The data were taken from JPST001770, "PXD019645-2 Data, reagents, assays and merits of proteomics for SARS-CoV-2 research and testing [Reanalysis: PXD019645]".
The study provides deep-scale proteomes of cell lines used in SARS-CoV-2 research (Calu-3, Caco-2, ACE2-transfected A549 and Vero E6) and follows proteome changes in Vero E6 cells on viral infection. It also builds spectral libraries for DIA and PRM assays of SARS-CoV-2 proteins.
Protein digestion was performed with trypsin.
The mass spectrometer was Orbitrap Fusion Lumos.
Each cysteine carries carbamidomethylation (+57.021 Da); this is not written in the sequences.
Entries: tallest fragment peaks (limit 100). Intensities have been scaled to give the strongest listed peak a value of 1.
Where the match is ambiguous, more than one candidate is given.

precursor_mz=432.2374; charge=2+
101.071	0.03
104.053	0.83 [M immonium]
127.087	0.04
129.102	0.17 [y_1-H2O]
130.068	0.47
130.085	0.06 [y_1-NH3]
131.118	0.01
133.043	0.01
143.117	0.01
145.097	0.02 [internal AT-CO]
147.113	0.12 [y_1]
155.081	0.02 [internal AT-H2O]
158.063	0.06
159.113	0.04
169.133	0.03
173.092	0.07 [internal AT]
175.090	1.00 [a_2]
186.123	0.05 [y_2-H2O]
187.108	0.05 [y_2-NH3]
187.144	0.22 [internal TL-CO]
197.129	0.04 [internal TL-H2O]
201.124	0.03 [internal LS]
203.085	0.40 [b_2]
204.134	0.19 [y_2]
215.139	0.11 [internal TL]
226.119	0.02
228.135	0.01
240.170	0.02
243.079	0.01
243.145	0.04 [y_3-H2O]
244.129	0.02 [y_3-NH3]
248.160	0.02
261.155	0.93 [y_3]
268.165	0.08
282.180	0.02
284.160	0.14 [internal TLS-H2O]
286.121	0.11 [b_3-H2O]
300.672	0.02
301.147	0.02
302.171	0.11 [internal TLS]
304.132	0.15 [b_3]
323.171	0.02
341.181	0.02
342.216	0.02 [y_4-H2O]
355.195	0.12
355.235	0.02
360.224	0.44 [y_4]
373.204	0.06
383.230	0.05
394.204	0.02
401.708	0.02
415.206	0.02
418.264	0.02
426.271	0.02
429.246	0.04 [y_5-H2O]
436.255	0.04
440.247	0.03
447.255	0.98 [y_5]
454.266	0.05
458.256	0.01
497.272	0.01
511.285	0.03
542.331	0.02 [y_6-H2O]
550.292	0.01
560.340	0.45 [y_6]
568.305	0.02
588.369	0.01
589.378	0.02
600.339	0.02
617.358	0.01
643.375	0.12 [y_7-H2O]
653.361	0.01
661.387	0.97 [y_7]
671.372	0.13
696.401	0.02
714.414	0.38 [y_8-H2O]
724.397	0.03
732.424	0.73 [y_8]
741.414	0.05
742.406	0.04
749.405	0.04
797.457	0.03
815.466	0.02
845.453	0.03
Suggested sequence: MATLSVGGK - 99%
Elemental formula: C36H66N10O12S
Mass error: +2.3 ppm
Explained intensity: 82%
Bond coverage: 8 of 8